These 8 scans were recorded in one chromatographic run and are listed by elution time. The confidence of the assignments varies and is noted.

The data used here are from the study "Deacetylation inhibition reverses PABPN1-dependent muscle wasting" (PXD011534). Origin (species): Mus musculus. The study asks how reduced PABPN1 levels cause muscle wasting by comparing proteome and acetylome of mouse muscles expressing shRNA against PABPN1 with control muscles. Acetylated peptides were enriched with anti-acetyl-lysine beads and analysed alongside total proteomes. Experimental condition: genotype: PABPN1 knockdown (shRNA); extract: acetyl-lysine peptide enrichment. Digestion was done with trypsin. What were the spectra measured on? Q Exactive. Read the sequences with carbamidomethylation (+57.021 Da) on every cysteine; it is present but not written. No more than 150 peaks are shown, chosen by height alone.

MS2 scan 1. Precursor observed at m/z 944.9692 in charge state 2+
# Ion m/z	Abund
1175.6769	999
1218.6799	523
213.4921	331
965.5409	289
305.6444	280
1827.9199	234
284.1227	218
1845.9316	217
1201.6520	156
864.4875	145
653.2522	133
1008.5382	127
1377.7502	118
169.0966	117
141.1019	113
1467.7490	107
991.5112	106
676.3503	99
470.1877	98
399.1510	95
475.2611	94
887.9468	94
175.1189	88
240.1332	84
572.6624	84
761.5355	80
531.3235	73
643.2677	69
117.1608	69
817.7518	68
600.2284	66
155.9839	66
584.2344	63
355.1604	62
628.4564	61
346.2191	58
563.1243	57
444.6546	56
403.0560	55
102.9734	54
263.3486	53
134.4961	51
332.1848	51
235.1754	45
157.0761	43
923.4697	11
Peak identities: y1 +R at 175.1189; y2 +K(+43.01) at 346.2191; y3 +E at 475.2611; y8 at 1008.5382; y10 +PI at 1218.6799; b2 +AP at 169.0966; b3 +A at 240.1332; b4 +D at 355.1604; b5 +D at 470.1877; b7 +GG at 584.2344; y8-NH3 at 991.5112; y10-NH3 at 1201.6520; b8-H2O at 653.2522; a2 at 141.1019; internal PAD at 284.1227; internal PADD at 399.1510
Candidate peptides:
#1 APADDGGSPITGYLVEK(+43.01)R (prob. 0.80)

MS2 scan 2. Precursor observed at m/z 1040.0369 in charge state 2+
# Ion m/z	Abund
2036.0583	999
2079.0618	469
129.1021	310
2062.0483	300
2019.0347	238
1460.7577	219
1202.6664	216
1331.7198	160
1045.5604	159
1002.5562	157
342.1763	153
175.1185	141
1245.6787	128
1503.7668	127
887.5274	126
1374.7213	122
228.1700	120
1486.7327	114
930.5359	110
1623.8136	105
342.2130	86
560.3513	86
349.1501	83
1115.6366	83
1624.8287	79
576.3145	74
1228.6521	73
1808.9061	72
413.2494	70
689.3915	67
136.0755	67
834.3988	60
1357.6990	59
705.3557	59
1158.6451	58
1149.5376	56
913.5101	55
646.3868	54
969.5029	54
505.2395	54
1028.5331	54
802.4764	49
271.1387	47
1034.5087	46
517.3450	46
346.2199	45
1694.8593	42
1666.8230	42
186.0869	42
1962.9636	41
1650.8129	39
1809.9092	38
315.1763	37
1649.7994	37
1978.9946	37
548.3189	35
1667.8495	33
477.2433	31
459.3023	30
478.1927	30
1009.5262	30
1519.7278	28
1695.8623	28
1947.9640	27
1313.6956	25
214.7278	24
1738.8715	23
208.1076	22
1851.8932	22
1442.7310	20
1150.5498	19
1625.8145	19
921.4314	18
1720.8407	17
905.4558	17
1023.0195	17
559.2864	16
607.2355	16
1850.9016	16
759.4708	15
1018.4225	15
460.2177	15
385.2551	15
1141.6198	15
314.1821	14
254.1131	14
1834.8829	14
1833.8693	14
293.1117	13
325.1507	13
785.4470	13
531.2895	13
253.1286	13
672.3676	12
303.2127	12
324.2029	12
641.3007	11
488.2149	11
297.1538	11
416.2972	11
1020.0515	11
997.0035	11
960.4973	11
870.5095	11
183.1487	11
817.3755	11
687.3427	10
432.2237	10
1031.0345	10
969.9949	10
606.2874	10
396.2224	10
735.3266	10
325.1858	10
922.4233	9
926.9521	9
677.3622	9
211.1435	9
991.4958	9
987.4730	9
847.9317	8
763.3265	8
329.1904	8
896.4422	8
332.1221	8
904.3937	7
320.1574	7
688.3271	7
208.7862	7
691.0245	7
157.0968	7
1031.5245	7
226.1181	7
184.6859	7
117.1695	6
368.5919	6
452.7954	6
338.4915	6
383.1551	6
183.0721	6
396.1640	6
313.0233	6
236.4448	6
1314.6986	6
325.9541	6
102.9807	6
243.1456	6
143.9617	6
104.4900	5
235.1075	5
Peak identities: y1 +R at 175.1185; y2 +K(+43.01) at 346.2199; y3 +L at 459.3023; y4 +T at 560.3513; y5 +E at 689.3915; y6 +L at 802.4764; y7 +Q at 930.5359; y8 +D at 1045.5604; y9 +L at 1158.6451; y10 +S at 1245.6787; y11 +E at 1374.7213; y12 +E at 1503.7668; y13 +Y at 1666.8230; y15 +NA at 1851.8932; b2 +VK at 228.1700; b3 +N at 342.2130; b4 +A at 413.2494; b5 +Y at 576.3145; b6 +E at 705.3557; b7 +E at 834.3988; b8 +S at 921.4314; b9 +L at 1034.5087; b10 +D at 1149.5376; b13 +QLE at 1519.7278; y2-NH3 at 329.1904; y5-NH3 at 672.3676; y6-NH3 at 785.4470; y7-NH3 at 913.5101; y8-NH3 at 1028.5331; y9-NH3 at 1141.6198; y10-NH3 at 1228.6521; y11-NH3 at 1357.6990; y12-NH3 at 1486.7327; y13-NH3 at 1649.7994; y14-NH3 at 1720.8407; y16-NH3 at 1962.9636; b2-NH3 at 211.1435; b3-H2O at 324.2029; b3-NH3 at 325.1858; b4-NH3 at 396.2224; b5-NH3 at 559.2864; b6-H2O at 687.3427; b6-NH3 at 688.3271; b7-NH3 at 817.3755; a4 at 385.2551; a5 at 548.3189; a6 at 677.3622; parent-H2O(2+) at 1031.0345; parent at 2079.0618; internal KNA at 314.1821; internal NAY at 349.1501; internal KNAY at 477.2433; internal NAYE at 478.1927; Imm-Y at 136.0755; b10 13C at 1150.5498; y13-NH3 13C at 1650.8129
Candidate peptides:
#1 VKNAYEESLDQLETLK(+43.01)R (prob. 0.90)

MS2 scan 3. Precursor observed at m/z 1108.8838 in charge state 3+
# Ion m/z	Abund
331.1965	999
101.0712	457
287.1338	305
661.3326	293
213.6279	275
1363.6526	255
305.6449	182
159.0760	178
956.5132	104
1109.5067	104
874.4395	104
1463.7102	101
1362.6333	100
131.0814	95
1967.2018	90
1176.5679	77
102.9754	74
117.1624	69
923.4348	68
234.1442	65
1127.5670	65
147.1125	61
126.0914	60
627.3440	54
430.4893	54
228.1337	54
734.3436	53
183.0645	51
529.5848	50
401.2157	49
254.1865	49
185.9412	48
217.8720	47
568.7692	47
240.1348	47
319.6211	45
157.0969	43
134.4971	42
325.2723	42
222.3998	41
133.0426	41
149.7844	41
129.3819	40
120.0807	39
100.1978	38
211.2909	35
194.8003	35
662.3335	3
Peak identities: y1 +K at 147.1125; y2 +S at 234.1442; y3 +P at 331.1965; y6 +GCI at 661.3326; y8 +NV at 874.4395; b2 +SA at 159.0760; b3 +Q at 287.1338; y3-H2O(2+) at 157.0969; b9-H2O at 956.5132; a2 at 131.0814; internal LN at 228.1337; Imm-Q at 101.0712; Imm-F at 120.0807; Imm-K(ac)-NH3 at 126.0914; Imm-C(cam) at 133.0426; y6 13C at 662.3335
Candidate peptides:
#1 SAQLGFK(+42.01)TVCIEKNETLGGTCLNVGCIPSK via the M+1 peak (prob. 0.80)

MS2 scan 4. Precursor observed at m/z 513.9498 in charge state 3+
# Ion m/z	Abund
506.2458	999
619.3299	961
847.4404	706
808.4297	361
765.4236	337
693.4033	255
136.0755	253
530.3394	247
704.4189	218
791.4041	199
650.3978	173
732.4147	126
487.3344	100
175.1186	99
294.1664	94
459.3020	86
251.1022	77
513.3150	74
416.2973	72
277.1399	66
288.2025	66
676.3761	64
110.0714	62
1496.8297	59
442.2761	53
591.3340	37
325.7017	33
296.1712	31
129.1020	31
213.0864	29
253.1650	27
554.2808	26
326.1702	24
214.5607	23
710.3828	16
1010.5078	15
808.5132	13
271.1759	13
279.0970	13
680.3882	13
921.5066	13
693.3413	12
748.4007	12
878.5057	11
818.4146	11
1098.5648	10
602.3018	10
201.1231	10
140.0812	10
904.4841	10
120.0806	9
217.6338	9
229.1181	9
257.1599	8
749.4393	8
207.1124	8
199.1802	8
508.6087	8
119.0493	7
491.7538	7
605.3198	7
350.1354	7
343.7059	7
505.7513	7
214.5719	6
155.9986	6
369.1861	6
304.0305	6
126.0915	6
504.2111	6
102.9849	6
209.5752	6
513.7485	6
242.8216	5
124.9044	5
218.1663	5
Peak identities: y1 +R at 175.1186; y2 +L at 288.2025; y3 +K(+43.01) at 459.3020; y4 +A at 530.3394; y5 +Y at 693.4033; y6 +D at 808.4297; y7 +I at 921.5066; b2 +HR at 294.1664; b4 +PD at 506.2458; b5 +L at 619.3299; b6 +I at 732.4147; b7 +D at 847.4404; b8 +Y at 1010.5078; b8(2+) at 505.7513; y2-NH3 at 271.1759; y3-NH3 at 442.2761; y4-NH3(2+) at 257.1599; y5-NH3 at 676.3761; y6-NH3 at 791.4041; y7-NH3 at 904.4841; b2-NH3 at 277.1399; b5-NH3 at 602.3018; a5 at 591.3340; a6 at 704.4189; internal DL-CO at 201.1231; internal PD at 213.0864; internal DL at 229.1181; internal DY-CO at 251.1022; internal DY at 279.0970; internal PDL at 326.1702; internal DYA at 350.1354; internal RPD at 369.1861; internal PDLID at 554.2808; Imm-H at 110.0714; Imm-Y at 136.0755
Candidate peptides:
#1 HRPDLIDYAK(+43.01)LR (prob. 0.90)

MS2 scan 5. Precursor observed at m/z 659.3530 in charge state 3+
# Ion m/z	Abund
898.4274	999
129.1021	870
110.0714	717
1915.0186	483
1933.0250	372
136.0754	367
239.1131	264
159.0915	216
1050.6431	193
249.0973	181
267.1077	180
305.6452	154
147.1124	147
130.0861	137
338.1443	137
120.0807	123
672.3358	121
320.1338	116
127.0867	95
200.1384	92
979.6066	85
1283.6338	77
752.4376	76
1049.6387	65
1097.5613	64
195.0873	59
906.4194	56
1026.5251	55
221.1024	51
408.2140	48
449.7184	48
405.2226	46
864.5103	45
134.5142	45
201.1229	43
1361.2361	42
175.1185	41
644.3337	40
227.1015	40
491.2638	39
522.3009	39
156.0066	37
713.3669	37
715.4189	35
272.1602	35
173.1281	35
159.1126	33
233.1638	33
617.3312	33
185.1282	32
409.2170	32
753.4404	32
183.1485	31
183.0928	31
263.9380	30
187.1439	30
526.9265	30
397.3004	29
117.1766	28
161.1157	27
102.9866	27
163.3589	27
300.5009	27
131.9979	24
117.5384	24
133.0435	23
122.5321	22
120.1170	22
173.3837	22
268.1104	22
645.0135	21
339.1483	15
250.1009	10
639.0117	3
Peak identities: y1 +K at 147.1124; y6 at 672.3358; y8 +PE at 898.4274; y8(2+) at 449.7184; y9 +K at 1026.5251; y10 +A at 1097.5613; y11 +W at 1283.6338; b2 +HT at 239.1131; b5 +VAL at 522.3009; y1-H2O at 129.1021; y1-NH3 at 130.0861; y5-H2O at 491.2638; b2-H2O at 221.1024; internal TV-CO at 173.1281; internal AL at 185.1282; internal AK at 200.1384; internal TV at 201.1229; internal PE at 227.1015; internal TVA at 272.1602; Imm-H at 110.0714; Imm-F at 120.0807; Imm-Y at 136.0754; Imm-W at 159.0915
Candidate peptides:
#1 HTVALK(+42.01)WAKPEYTGGFK via the M+1 peak (prob. 0.99)

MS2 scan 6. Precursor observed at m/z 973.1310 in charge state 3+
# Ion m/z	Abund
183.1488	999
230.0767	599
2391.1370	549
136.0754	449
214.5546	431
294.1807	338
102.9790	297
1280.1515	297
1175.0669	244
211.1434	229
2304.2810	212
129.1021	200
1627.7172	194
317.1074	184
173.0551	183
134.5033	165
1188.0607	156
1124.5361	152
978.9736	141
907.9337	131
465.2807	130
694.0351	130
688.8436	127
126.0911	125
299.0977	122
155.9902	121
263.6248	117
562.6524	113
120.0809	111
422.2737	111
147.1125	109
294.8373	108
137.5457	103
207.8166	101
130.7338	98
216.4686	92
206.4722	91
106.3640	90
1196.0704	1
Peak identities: y1 +K at 147.1125; y2 +F at 294.1807; y3 +K(+43.01) at 465.2807; y15(2+) at 978.9736; y19 at 2391.1370; y19(2+) at 1196.0704; b2 +DG at 173.0551; b3 +G at 230.0767; b4 +S at 317.1074; y1-H2O at 129.1021; b4-H2O at 299.0977; Imm-F at 120.0809; Imm-Y at 136.0754
Candidate peptides:
#1 DGGSPITGYLVEYQEEGDKDWIK(+43.01)FK (prob. 0.15)
#2 DGGSPITGYLVEYQEEGDK(+43.01)DWIKFK (prob. 0.15)

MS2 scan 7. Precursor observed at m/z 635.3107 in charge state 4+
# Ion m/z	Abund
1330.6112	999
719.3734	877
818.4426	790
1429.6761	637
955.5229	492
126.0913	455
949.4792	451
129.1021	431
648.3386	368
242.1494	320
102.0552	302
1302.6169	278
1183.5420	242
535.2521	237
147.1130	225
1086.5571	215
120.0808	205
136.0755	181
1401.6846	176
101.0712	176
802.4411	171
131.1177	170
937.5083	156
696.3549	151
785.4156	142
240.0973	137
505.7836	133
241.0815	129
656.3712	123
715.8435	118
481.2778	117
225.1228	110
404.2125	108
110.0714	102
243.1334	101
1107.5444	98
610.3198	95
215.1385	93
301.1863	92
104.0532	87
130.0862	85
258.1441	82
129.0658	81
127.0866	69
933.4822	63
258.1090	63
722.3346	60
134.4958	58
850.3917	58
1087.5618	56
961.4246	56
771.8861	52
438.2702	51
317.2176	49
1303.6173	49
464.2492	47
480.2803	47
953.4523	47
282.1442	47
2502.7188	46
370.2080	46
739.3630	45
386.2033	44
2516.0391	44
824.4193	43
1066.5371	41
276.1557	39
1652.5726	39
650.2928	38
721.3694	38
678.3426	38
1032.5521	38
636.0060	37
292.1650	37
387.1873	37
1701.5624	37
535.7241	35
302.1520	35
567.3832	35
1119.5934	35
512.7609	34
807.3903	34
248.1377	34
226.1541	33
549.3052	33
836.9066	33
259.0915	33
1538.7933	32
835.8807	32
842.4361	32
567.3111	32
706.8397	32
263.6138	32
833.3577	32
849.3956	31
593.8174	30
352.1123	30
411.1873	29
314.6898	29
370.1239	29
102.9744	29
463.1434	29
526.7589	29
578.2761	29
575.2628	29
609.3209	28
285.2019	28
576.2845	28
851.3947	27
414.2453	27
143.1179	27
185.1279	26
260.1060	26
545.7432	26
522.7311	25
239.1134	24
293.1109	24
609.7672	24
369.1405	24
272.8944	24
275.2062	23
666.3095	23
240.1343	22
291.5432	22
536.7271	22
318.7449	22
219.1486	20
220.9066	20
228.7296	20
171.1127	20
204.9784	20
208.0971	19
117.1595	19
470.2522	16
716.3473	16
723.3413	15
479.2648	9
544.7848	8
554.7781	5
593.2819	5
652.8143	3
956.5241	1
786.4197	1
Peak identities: y1 +K at 147.1130; y2 +K(+42.01) at 317.2176; y3 +Y at 480.2803; y4 +E at 609.3209; y8(2+) at 554.7781; b2 +LQ at 242.1494; b3 +Q at 370.2080; b8(2+) at 526.7589; b9 +M at 1183.5420; b10 +F at 1330.6112; b11 +V at 1429.6761; b12(2+) +L at 771.8861; y1-H2O at 129.1021; y1-NH3 at 130.0862; y6-NH3 at 849.3956; b2-NH3 at 225.1228; a10 at 1302.6169; a11 at 1401.6846; Imm-Q at 101.0712; Imm-E at 102.0552; Imm-M at 104.0532; Imm-H at 110.0714; Imm-F at 120.0808; Imm-K(ac)-NH3 at 126.0913; Imm-Y at 136.0755; Imm-K(ac) at 143.1179; y4 13C at 610.3198; y6-NH3 13C at 850.3917; y6-NH3 13C2 at 851.3947; a10 13C at 1303.6173
Candidate peptides:
#1 LQQFFNHHMFVLEQEEYK(+42.01)K via the M+1 peak (prob. 0.95)

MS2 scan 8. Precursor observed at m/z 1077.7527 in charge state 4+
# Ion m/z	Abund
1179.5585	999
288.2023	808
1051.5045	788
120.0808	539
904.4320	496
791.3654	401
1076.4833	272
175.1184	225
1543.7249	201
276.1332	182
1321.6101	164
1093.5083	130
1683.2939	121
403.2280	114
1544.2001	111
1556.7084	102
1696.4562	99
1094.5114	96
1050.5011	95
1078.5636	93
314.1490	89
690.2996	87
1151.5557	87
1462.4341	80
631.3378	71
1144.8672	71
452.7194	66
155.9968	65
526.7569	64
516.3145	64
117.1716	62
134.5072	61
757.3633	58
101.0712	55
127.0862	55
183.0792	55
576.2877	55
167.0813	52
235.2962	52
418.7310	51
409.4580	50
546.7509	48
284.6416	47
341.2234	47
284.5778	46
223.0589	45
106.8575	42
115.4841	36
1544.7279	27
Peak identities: y1 +R at 175.1184; y2 +I at 288.2023; y3 +D at 403.2280; y4 +I at 516.3145; y5 +D at 631.3378; y6 +C at 791.3654; b5 at 690.2996; b7 +TL at 904.4320; b7(2+) at 452.7194; b8 +F at 1051.5045; b9 +Q at 1179.5585; a9 at 1151.5557; internal FQ at 276.1332; Imm-Q at 101.0712; Imm-F at 120.0808
Candidate peptides:
#1 FRCPETLFQPSFIGMESAGIHETTYNSIMK(+42.01)CDIDIR via the M+2 peak (prob. 0.60)
#2 FRCPETLFQPSFIGMESAGIHETTYN(+0.98)SIMK(+42.01)CDIDIR via the M+1 peak (prob. 0.30)